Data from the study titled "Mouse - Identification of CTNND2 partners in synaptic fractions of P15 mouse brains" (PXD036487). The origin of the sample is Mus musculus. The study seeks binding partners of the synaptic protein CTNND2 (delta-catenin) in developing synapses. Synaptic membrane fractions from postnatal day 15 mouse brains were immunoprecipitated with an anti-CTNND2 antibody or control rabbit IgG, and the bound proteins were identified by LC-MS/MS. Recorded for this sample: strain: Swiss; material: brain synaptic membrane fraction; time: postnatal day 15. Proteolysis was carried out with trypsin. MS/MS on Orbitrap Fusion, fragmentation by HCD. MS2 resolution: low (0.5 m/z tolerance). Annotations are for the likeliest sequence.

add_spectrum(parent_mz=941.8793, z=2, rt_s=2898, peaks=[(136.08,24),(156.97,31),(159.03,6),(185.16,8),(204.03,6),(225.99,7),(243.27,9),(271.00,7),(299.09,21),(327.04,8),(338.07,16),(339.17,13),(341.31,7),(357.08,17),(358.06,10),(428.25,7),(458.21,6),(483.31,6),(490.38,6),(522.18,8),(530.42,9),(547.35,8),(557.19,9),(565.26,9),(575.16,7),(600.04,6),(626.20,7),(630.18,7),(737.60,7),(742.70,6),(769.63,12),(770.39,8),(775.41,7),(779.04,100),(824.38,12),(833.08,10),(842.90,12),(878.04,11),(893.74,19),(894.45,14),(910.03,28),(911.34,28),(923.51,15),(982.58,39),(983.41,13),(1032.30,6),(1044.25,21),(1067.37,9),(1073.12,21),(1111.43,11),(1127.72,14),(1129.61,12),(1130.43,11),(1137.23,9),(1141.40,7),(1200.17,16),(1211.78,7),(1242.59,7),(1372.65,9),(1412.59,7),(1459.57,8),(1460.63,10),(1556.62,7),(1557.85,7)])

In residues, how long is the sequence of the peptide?
Peptide length = 18 residues.

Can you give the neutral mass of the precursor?
From (m/z − 1.00728) × 2 we get 1881.744 Da.

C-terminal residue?
Arginine, written R.

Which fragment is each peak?
y5 at 565.26, y8 at 824.38, y9 at 911.34, y10 at 982.58, y11 at 1129.61, y14 at 1372.65, y15 at 1459.57, y16 at 1556.62, y16++ at 779.04, b2 at 327.04, y1-H2O at 156.97, y5-H2O at 547.35, y9-NH3 at 894.45, y11-H2O at 1111.43, a2 at 299.09, a4 at 483.31, y10 isotope at 983.41

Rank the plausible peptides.
1. YYPSGDAFASGSDDATCR [99%]

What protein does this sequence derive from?
Guanine nucleotide-binding protein subunit beta-5 (Gnb5, P62881), residues 289 to 306.

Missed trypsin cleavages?
It has none.

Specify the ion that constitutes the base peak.
mz=779.04; ion=y16++; description=the last 16 residues (PSGDAFASGSDDATCR), charge 2+

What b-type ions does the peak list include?
b2.